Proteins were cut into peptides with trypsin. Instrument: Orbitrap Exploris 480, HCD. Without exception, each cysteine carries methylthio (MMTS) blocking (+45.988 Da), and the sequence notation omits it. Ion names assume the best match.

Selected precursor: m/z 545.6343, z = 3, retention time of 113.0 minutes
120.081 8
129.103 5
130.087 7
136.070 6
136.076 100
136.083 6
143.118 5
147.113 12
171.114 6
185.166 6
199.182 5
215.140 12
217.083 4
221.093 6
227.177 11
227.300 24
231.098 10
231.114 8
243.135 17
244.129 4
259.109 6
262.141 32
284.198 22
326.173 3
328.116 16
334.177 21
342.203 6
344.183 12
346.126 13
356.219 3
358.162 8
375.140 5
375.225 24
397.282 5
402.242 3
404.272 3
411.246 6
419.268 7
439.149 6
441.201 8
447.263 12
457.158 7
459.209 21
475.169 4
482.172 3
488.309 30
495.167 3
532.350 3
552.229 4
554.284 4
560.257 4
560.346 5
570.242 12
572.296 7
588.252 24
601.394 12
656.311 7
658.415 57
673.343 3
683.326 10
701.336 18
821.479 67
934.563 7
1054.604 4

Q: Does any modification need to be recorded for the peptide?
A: Nope.

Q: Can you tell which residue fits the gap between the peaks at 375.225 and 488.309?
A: The separation is 113.084, consistent with leucine or isoleucine (L/I) at residue mass 113.084.

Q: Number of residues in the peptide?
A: The peptide has 14 residues.

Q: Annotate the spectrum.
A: [(147.113, "y1 +K"), (262.141, "y2 +D"), (375.225, "y3 +I"), (488.309, "y4 +L"), (601.394, "y5 +I"), (658.415, "y6 +G"), (821.479, "y7 +Y"), (411.246, "y7^2"), (934.563, "y8 +I"), (243.135, "b2 +LE"), (358.162, "b3 +D"), (459.209, "b4 +T"), (588.252, "b5 +E"), (701.336, "b6 +L"), (129.103, "y1-H2O"), (130.087, "y1-NH3"), (244.129, "y2-H2O"), (402.242, "y7-H2O^2"), (441.201, "b4-H2O"), (570.242, "b5-H2O"), (683.326, "b6-H2O"), (215.140, "a2"), (560.257, "a5"), (673.343, "a6"), (143.118, "internal GI-CO"), (171.114, "internal GI"), (199.182, "internal LI-CO"), (217.083, "internal DT"), (221.093, "internal YG"), (227.177, "internal LI"), (231.098, "internal TE"), (284.198, "internal GIL"), (326.173, "internal TEL-H2O"), (328.116, "internal EDT-H2O"), (334.177, "internal IYG"), (342.203, "internal LID"), (344.183, "internal TEL"), (346.126, "internal EDT"), (356.219, "internal ELI"), (397.282, "internal GILI"), (447.263, "internal LIYG"), (475.169, "internal EDTE"), (136.076, "immonium Y")]

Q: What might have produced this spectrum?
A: LEDTELIYGILIDK
Match probability: 99%

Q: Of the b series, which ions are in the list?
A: b2, b3, b4, b5 and b6.

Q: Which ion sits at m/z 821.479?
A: For m/z 821.479, the assignment is y7: the last 7 residues (YGILIDK), charge 1+.